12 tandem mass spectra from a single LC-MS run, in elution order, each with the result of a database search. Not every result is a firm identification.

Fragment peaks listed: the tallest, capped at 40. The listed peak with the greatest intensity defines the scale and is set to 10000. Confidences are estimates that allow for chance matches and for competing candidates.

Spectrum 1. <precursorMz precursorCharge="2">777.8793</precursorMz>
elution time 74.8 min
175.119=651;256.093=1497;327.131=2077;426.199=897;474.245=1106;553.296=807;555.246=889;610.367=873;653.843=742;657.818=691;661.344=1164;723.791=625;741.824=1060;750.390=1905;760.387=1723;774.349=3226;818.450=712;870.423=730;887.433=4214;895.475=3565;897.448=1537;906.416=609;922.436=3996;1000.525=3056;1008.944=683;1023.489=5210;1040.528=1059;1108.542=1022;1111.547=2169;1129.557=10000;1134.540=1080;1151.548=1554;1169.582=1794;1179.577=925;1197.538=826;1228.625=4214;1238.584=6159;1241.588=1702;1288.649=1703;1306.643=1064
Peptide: (+26)-NDAVEIIANDQGNR
Est. probability: 85%
Peak annotations:
  175.119 y1
  256.093 b2
  327.131 b3
  426.199 b4
  474.245 y4
  555.246 b5
  774.349 y7
  870.423 y8-17
  887.433 y8
  1000.525 y9
  1111.547 y10-18
  1129.557 y10
  1228.625 y11

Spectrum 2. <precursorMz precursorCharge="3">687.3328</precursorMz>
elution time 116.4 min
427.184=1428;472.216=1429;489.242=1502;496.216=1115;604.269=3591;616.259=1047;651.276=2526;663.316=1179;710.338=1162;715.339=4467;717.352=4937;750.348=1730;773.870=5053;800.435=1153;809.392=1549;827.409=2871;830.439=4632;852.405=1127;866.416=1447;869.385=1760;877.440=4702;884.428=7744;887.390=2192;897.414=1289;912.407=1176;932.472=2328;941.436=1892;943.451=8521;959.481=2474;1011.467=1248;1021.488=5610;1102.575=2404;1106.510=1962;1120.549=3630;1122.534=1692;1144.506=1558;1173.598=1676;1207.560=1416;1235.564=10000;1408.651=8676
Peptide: VDIDAPDVDVHGPDW(diox)HLK
Est. probability: 35%
Peak annotations:
  427.184 int PDVD
  773.870 y13^2
  809.392 y14^2
  827.409 y6
  866.416 y7-18
  884.428 y7
  1021.488 y8
  1120.549 y9
  1235.564 y10

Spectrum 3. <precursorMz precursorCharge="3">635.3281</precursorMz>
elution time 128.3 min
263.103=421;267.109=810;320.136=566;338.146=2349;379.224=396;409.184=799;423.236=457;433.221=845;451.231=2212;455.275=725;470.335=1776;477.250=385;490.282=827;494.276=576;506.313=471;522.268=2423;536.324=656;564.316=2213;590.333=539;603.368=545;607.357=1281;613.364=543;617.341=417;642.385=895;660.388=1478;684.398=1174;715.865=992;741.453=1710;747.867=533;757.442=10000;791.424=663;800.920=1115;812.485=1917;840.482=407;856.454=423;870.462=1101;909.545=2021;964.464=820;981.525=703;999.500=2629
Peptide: KEIELAEGEM(ox)PGLMALR isolated at M+1
Est. probability: 99%
Peak annotations:
  379.224 y7^2
  490.282 y4
  603.368 y5
  613.364 b5
  660.388 y6
  684.398 b6
  757.442 y7
  840.482 y8-64
  870.462 b8
  999.500 b9

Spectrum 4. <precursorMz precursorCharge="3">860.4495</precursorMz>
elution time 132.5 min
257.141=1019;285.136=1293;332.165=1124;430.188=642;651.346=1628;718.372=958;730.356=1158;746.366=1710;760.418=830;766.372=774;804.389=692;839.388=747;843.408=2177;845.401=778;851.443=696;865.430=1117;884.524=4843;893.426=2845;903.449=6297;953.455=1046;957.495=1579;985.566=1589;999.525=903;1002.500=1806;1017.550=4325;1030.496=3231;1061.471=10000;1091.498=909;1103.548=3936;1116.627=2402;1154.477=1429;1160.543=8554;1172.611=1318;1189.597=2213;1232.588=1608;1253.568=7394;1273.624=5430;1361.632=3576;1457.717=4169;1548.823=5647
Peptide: HFYGLQFHPEVTHTPQGTQLLK isolated at M+1
Est. probability: 90%
Peak annotations:
  257.141 a2
  285.136 b2
  430.188 b3-18
  718.372 a6
  746.366 b6
  839.388 b14-17^2
  884.524 y8
  893.426 b7
  985.566 y9
  1002.500 a8
  1030.496 b8
  1103.548 b19^2
  1548.823 y14

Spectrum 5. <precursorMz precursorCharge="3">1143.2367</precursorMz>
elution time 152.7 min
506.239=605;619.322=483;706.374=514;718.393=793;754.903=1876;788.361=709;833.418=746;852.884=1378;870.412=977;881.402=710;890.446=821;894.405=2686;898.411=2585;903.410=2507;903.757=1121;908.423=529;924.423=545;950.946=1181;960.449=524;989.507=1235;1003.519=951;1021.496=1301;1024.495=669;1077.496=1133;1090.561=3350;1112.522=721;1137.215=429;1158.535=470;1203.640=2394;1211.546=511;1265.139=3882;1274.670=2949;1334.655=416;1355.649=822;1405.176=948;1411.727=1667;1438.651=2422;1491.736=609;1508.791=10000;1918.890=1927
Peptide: AIGDAGFEHPSEVQHETIPHAITGVDVLC(cam)QAK isolated at M+1
Est. probability: 99%
Peak annotations:
  506.239 y4
  619.322 y5
  706.374 y13^2
  718.393 y6
  754.903 y14^2
  788.361 b15^2
  833.418 y7
  852.884 b16^2
  870.412 a9
  894.405 b17-18^2
  898.411 b9
  903.410 b17^2
  950.946 b18-18^2
  989.507 y9
  1090.561 y10
  1112.522 b21^2
  1137.215 parent-17^3
  1203.640 y11
  1211.546 b12
  1265.139 y23^2
  1274.670 y12
  1411.727 y13
  1438.651 b14
  1508.791 y14
  1918.890 b18

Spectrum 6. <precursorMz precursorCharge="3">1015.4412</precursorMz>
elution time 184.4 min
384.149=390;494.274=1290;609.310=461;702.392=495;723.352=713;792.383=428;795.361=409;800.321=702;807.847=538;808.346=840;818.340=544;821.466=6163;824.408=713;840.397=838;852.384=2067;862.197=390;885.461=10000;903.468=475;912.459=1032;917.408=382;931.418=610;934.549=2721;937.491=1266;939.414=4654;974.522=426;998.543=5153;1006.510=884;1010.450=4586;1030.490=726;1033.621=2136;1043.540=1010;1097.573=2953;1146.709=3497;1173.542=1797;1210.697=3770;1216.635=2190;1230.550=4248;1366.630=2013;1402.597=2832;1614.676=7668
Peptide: GHFGPLNTLC(cam)WM(ox)PDGN(deam)GYASGGEDGYVR
Est. probability: 90%
Peak annotations:
  494.274 y4
  609.310 b6
  723.352 b7
  795.361 y7
  807.847 y16^2
  808.346 y16^2+i
  824.408 b8
  852.384 y8
  937.491 b9
  939.414 y9
  1010.450 y10
  1230.550 y12
  1366.630 b12-64
  1402.597 y14
  1614.676 y16

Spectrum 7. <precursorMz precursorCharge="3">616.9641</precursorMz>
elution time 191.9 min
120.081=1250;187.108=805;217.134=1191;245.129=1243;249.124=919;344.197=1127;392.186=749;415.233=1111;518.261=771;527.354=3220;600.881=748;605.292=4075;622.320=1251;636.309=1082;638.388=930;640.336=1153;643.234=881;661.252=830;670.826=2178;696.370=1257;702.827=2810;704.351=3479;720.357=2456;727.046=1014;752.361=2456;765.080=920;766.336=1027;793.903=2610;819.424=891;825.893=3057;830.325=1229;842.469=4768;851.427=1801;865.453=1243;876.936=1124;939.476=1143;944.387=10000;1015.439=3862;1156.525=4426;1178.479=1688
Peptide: DVLLEVYAPWC(cam)GHC(cam)K isolated at M+2
Est. probability: 70%
Peak annotations:
  187.108 a2
  661.252 y5
  944.387 y7
  1015.439 y8
  1178.479 y9

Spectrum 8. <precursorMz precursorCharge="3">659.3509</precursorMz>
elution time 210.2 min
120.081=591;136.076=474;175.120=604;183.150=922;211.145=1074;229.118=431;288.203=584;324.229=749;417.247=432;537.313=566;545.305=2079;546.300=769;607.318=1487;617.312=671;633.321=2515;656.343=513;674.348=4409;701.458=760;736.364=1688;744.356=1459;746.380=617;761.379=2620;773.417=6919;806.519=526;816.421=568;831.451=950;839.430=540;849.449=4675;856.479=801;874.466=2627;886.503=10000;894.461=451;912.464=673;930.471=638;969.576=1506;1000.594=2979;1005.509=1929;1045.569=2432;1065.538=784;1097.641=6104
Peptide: IQTAIM(ox)AANPVLEAFGNAK isolated at M+1
Est. probability: 90%
Peak annotations:
  120.081 immonium F
  607.318 y6
  656.343 b6-18
  674.348 b6
  736.364 y7
  816.421 b8
  849.449 y8
  912.464 b9-18
  930.471 b9
  1045.569 y10

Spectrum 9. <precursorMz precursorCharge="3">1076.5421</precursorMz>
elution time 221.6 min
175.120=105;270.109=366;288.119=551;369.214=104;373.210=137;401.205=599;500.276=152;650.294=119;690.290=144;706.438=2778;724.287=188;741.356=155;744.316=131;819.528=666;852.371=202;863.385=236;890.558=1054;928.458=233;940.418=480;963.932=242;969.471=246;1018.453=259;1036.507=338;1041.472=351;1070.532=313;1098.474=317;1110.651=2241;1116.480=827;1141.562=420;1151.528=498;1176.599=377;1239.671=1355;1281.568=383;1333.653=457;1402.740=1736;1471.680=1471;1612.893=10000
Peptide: (fo)-TTGIVM(ox)DSGDGVTHTVPIYEGYALPHAILR
Est. probability: 40%
Peak annotations:
  175.120 y1
  270.109 b3-18
  288.119 b3
  373.210 a4
  401.205 b4
  500.276 b5
  706.438 y6
  744.316 b7-18
  819.528 y7
  890.558 y8
  1070.532 parent-18^3
  1110.651 y10
  1239.671 y11
  1402.740 y12
  1612.893 y14

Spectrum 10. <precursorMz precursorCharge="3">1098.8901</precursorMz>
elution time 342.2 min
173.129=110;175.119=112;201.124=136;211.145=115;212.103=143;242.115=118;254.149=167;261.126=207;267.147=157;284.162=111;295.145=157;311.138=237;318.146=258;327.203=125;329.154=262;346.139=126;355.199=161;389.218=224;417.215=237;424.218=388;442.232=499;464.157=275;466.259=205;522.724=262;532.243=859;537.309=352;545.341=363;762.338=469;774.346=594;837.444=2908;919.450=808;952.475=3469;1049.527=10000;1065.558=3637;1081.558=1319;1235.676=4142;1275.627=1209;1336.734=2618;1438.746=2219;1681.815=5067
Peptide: ISATSIFFESLPYGVDETTGLIDYEELRK isolated at M+1
Est. probability: 90%
Peak annotations:
  173.129 a2
  201.124 b2
  211.145 int LP
  254.149 b3-18
  261.126 int PY
  267.147 int FF-28
  295.145 int FF
  318.146 int PYG
  355.199 b4-18
  417.215 int PYGV
  442.232 b5-18
  532.243 int PYGVD
  545.341 y4
  837.444 y6
  919.450 y16^2
  952.475 y7
  1049.527 y18^2
  1065.558 y8
  1235.676 y10
  1336.734 y11
  1438.746 b13-18
  1681.815 y14

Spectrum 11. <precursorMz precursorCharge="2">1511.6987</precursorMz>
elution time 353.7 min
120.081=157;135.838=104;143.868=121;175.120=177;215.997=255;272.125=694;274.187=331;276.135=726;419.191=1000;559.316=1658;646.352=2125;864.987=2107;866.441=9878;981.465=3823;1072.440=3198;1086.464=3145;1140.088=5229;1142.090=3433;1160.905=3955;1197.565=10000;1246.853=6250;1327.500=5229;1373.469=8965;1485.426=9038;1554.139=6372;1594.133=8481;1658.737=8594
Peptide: DGVFQAELNEFLSC(cam)TLSEDGYSGVEVR isolated at M+1
Est. probability: 85%
Other candidates: DGVFQAELN(deam)EFLSC(cam)TLSEDGYSGVEVR [5%]
A deamidated peptide is hard to tell from a heavier isotope of the unmodified one.
Peak annotations under the best match:
  120.081 immonium F
  175.120 y1
  272.125 b3
  274.187 y2
  419.191 b4
  559.316 y5
  646.352 y6
  866.441 y8
  981.465 y9
  1658.737 y15

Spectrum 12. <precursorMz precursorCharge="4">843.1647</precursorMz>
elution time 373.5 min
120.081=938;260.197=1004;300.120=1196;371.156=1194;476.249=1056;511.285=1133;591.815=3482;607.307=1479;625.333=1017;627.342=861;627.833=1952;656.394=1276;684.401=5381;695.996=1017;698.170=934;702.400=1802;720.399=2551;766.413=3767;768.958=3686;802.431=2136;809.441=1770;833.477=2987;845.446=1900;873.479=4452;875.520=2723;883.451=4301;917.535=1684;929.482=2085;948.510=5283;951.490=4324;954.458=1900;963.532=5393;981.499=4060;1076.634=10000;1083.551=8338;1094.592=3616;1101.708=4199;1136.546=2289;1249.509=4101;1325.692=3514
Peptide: YGLDATNVGDEGGFAPNISGATEALDLLM(ox)EAIK isolated at M+1
Est. probability: 55%
Peak annotations:
  120.081 immonium F
  260.197 y2
  607.307 y5
  656.394 y6-64
  720.399 y6
  833.477 y7
  948.510 y8
  951.490 y18^2
  1249.509 b13

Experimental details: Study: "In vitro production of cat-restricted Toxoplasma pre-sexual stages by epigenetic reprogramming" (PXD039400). The study's record names Homo sapiens and Toxoplasma gondii RH. Sample conditions: strain: RH AP2XII-1 mAID / AP2XI-2 mAID; material: infected human foreskin fibroblast cells; genotype: AP2XII-1 and AP2XI-2 conditional double knockdown (auxin-inducible degron); treatment: indole-3-acetic acid (AP2 depletion); time: 48 h; medium: DMEM with 10% fetal bovine serum. Cleavage enzyme: trypsin. Measured on Q Exactive HF.